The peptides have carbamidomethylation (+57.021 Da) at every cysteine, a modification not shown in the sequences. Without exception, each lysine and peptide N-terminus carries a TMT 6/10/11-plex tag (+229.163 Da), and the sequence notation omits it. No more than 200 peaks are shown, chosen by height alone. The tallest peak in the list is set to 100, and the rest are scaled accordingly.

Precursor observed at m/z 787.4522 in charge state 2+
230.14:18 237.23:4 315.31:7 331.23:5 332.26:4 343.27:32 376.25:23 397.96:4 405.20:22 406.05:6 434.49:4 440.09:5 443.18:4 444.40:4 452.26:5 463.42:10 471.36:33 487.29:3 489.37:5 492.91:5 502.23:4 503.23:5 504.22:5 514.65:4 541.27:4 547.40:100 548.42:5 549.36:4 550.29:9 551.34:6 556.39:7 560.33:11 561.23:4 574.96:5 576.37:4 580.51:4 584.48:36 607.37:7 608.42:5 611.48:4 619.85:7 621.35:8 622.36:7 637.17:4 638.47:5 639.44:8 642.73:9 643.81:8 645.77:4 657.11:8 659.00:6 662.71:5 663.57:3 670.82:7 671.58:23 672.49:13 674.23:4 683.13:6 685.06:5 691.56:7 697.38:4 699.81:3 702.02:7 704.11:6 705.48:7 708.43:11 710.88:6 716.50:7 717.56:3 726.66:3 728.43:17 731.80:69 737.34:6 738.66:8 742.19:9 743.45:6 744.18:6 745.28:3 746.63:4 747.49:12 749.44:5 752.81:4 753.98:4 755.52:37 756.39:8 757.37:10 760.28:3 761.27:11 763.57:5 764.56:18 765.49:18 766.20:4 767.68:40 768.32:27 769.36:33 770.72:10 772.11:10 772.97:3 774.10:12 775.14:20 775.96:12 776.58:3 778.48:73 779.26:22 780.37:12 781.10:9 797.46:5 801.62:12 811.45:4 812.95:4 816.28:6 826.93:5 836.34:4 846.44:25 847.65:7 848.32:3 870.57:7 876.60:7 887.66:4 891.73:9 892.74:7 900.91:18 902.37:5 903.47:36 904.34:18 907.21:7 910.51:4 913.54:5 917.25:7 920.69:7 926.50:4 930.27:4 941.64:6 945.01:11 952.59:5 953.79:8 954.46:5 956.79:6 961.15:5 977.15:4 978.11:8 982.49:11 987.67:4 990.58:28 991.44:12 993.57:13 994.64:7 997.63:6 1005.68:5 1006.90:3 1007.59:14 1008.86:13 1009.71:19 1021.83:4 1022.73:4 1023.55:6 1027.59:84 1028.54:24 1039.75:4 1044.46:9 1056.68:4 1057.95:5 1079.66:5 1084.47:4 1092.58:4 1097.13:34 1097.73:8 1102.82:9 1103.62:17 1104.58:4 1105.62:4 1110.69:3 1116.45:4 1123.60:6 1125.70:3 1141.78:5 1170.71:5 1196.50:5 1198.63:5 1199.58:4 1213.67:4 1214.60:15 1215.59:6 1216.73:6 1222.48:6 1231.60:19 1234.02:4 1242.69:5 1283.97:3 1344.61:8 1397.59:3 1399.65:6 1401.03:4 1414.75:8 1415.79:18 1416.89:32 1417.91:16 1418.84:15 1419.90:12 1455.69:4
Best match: LQLSGPSDGNK (0.99)
Mods: only the fixed ones
Chemical formula: C62[13C]8H118N16[15N]2O22
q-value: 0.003
Protein: Protein FAM171A2 (FAM171A2, A8MVW0)
Location: 354-364
Taxon: Homo sapiens
Neutral mass: 1572.890 Da
Residues the ladder does not order: S7-D8, G9-N10
Matched peaks:
547.40,y3+
1027.59,b8+
778.48,precursor-H2O++
903.47,y7+
584.48,b3+
471.36,b2+
343.27,b1+
990.58,y8+
846.44,y6+
1028.54,b8+ 13C
376.25,y1+
671.58,b4+
1231.60,y10+
904.34,y7+ 13C
728.43,b5+
1103.62,y9+
1214.60,y10-NH3+
672.49,b4+ 13C
991.44,y8+ 13C
315.31,a1+
556.39,a3+
1215.59,y10-NH3+ 13C
749.44,y5+
1198.63,b10+
548.42,y3+ 13C
1199.58,b10+ 13C
1213.67,y10-H2O+
1104.58,y9+ 13C

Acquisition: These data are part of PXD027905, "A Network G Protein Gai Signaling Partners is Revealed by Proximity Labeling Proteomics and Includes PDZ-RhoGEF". Species of origin: Homo sapiens. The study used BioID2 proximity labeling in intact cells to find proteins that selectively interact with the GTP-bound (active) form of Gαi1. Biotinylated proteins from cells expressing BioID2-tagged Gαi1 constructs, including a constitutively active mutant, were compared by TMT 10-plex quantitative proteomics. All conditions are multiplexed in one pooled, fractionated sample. Cleaved with trypsin. Mass spectrometer Orbitrap Fusion, fragmentation CID. MS2 resolution: low (0.5 m/z tolerance).